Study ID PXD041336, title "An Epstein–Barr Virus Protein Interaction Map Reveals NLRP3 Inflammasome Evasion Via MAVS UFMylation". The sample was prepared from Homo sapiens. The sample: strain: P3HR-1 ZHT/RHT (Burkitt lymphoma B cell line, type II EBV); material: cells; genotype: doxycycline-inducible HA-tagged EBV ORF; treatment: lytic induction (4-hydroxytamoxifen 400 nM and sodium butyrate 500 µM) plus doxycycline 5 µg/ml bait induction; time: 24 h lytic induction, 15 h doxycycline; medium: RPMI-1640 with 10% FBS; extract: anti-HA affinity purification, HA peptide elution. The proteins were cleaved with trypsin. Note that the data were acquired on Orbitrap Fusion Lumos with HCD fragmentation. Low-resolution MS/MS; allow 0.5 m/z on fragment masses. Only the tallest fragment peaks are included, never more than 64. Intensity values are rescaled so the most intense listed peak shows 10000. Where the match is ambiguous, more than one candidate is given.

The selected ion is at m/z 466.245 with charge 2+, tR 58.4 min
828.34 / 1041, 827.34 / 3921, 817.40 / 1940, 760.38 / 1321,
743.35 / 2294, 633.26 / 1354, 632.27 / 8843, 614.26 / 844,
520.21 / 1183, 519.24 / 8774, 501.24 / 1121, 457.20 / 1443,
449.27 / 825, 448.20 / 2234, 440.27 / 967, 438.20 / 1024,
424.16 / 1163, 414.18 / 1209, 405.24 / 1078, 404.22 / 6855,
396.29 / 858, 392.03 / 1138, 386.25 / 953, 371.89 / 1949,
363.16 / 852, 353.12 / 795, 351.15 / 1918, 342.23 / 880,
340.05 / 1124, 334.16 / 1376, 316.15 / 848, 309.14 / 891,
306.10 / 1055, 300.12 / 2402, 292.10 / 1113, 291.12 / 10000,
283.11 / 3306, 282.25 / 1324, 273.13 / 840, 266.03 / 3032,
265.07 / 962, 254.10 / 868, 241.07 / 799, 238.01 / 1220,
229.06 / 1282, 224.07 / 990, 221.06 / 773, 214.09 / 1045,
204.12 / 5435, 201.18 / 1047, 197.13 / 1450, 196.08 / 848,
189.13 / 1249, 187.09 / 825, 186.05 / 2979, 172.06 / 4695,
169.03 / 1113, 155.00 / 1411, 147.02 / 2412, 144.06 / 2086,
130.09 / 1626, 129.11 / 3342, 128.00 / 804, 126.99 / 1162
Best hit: NGQLDLSGK
Certainty: 99%
Modifications: none
Elemental formula: C38H66N12O15
Bonds covered: 8 of 8
Species: Homo sapiens
Neutral mass: 930.475 Da
Order not shown by the fragments: none
Labelled peaks:
y3+	291.12
y6+	632.27
y5+	519.24
y4+	404.22
y2+	204.12
b2+	172.06
y1-H2O+	129.11
b3-NH3+	283.11
y2-H2O+	186.05
y1+	147.02
b3+	300.12
y7-NH3+	743.35
a2+	144.06
y8+	817.40
prec-H2O++	457.20
b2-NH3+	155.00
y6+ isotope	633.26
y7+	760.38
y5+ isotope	520.21
y5-H2O+	501.24
y4+ isotope	405.24
y4-H2O+	386.25
y3-H2O+	273.13